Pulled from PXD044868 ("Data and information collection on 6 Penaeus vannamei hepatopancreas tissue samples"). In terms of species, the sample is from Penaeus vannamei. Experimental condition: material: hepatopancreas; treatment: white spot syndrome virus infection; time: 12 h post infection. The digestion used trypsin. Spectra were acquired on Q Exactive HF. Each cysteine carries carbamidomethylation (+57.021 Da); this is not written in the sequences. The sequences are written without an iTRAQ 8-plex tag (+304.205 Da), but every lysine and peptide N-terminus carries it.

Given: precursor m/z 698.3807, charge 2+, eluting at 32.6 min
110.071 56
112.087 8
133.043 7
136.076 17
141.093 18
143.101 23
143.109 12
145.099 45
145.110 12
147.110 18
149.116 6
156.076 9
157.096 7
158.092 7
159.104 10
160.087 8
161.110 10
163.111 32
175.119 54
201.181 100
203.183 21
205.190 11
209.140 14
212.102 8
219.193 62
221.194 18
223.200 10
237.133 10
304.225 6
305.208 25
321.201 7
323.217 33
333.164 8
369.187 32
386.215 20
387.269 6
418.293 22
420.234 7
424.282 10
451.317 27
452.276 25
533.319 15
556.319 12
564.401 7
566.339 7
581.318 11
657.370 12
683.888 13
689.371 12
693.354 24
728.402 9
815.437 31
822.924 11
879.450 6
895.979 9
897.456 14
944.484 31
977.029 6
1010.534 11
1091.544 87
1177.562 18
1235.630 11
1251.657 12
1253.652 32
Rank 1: FESATGLPNR
Chance of being right: 50%
Runners-up: FESATGIPNR (prob. 50%)
Mass alone cannot separate the I and L versions.
Precursor neutral mass: 1394.747 Da
Fragment matches (top candidate):
  112.09 imm(R-17)
  158.09 y1-17
  175.12 y1
  369.19 y3-17
  386.22 y3
  424.28 a1
  452.28 b1
  556.32 y5
  581.32 b2
  657.37 y6
  689.37 precursor-18^2
  728.40 y7
  815.44 y8
  879.45 b6-18
  897.46 b6
  944.48 y9
  1010.53 b7